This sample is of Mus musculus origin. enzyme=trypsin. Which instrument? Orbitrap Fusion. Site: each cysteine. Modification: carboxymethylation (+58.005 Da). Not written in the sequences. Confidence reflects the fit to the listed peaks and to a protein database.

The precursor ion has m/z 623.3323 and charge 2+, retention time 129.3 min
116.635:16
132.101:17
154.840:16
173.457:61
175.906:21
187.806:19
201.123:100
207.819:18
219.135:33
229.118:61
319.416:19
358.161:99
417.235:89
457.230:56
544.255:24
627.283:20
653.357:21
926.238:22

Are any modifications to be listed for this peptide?
No reportable modification.

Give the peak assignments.
| m/z | ion |
|---|---|
| 132.101 | y1 |
| 219.135 | y2 |
| 417.235 | y4 |
| 229.118 | b2 |
| 358.161 | b3 |
| 457.230 | b4 |
| 201.123 | a2 |

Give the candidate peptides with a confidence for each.
  DLEVIASTPTSL (prob. 99%)

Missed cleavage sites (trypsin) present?
The peptide contains none.

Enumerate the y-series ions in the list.
y1, y2 and y4.